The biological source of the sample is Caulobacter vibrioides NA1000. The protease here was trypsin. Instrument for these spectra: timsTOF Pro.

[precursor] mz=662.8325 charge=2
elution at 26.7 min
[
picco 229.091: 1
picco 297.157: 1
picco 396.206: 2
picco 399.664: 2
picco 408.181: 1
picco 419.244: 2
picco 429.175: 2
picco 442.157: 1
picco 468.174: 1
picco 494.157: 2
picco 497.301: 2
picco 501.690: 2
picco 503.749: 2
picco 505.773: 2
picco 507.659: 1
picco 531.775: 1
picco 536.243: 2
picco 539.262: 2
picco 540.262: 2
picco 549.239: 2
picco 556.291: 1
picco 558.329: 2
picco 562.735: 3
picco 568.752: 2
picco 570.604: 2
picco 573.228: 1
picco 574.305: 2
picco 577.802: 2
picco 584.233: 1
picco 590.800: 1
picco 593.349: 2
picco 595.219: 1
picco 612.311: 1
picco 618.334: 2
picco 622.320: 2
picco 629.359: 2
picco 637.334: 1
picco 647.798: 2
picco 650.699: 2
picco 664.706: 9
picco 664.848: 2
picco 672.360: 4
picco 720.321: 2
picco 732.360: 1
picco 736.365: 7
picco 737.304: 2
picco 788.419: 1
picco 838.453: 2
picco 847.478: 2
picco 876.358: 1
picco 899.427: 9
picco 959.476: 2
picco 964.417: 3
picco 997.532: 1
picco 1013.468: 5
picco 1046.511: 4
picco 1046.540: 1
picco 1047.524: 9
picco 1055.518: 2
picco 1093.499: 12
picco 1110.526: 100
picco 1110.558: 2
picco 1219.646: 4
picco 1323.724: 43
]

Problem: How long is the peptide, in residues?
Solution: Residues: 12.

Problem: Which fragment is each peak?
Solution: 622.320 y_6; 736.365 y_7; 899.427 y_8; 1013.468 y_9; 1110.526 y_10; 612.311 y_11++; 1093.499 y_10-NH3

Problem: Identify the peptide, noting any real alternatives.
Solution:
1. TIPNYNTM[+15.9949]GVAK: 99%

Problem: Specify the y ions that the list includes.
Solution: y6, y7, y8, y9, y10 and y11.

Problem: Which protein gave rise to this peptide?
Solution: Enoyl-[acyl-carrier-protein] reductase [NADH] (fabI, A0A0H3CEH0), residues 161 to 172.

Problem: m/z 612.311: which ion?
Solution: Ion y_11++ is the peak at m/z 612.311: the last 11 residues (IPNYNTMGVAK), charge 2+.